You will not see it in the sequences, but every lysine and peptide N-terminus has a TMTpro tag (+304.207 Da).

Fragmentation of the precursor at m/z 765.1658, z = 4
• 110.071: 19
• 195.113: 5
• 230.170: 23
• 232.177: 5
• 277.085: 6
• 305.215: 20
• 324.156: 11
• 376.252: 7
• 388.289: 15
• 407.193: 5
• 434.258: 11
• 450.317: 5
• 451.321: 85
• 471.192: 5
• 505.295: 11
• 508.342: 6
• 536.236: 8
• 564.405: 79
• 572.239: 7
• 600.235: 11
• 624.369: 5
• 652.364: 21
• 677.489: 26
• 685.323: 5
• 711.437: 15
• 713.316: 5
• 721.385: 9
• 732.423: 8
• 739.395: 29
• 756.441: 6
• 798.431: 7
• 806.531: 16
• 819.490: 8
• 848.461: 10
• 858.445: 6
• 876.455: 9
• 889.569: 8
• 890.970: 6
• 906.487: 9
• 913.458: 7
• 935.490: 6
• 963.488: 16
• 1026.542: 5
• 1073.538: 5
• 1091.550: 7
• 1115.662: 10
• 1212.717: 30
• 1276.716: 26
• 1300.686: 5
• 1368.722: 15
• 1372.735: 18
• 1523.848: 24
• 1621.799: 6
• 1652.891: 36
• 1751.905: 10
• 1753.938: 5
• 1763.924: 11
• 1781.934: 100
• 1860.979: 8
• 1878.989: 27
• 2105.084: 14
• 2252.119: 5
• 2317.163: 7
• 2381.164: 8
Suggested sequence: EAFSHSQKEEPPEM[Oxidation]ELLK
P(correct): 0.99
Not ruled out: -
Modified residues: oxidation on M14
Chemical formula: C117[13C]21H220N26[15N]6O42S
Calculated monoisotopic mass: 3056.6310 Da
Explained intensity: 78%
Protein match: Trafficking protein particle complex 8 (Trappc8, A0A286YCX6)
Order not shown by the fragments: P12-E13
Marked peaks:
- 1781.934: b10
- 451.321: y1
- 564.405: y2
- 1652.891: b9
- 1212.717: y8-CH4SO
- 739.395: b4
- 1878.989: b11
- 1276.716: y8
- 677.489: y3
- 1523.848: b8
- 652.364: b3
- 305.215: whole tag
- 110.071: imm H
- 963.488: b6
- 806.531: y4
- 2105.084: b13
- 600.235: internal PPEM[Oxidation]E
- 505.295: b2
- 1763.924: b10-H2O
- 434.258: b1
- 324.156: internal EPP
- 848.461: a5
- 1115.662: y7-CH4SO
- 721.385: b4-H2O
- 876.455: b5
- 889.569: y5-CH4SO
- 2381.164: b15
- 1860.979: b11-H2O
- 2317.163: b15-CH4SO
- 1091.550: b7
- 277.085: internal EM[Oxidation]
- 858.445: b5-H2O
- 935.490: a6
- 624.369: a3
- 1753.938: a10
- 2252.119: b14
- 1073.538: b7-H2O
- 471.192: internal PPEM[Oxidation]
- 195.113: internal PP
- 713.316: internal PPEM[Oxidation]EL

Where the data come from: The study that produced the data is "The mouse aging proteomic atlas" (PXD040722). The sample material stems from Mus musculus. Conditions of this sample: strain: C57BL/6J; genotype: wild type; mixed in run: ages 6, 15, 24 and 30 months. The proteins underwent trypsin digestion. Data acquired on Orbitrap Fusion Lumos.